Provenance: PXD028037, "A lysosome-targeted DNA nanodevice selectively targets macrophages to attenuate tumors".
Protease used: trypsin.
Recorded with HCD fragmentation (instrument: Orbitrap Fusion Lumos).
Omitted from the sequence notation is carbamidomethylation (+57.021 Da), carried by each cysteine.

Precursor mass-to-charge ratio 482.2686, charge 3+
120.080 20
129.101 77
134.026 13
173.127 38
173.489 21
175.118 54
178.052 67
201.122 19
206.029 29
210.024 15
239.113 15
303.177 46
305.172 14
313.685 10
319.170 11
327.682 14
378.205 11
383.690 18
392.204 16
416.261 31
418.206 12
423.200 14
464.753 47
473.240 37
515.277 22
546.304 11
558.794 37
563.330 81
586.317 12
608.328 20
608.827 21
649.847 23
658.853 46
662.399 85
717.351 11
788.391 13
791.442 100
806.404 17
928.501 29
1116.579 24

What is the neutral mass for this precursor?
1443.784 Da; that is (m/z − 1.00728) times 3.

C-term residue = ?
Arginine, symbol R.

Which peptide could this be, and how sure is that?
KTVSTHEVFLQR (0.99)

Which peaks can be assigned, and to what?
y6 (791.442), y5 (662.399), y4 (563.330), y1 (175.118), y7 2+ (464.753), y2 (303.177), y11 2+ (658.853), internal-TV-CO (173.127), y9 2+ (558.794), y3 (416.261), y7 (928.501), y9 (1116.579), y11-H2O 2+ (649.847), b9 2+ (515.277), y10 2+ 13C (608.827), Imm-F (120.080), y10 2+ (608.328), internal-TV (201.122), b7-NH3 2+ (383.690), b7 2+ (392.204), internal-TH (239.113), b6 2+ (327.682), b6-NH3 2+ (319.170), y4-NH3 (546.304)
Probably mixed in: RNLMAMAR [z=2] - b5 (586.317), b6 (717.351), b7 (788.391), y7 (806.404)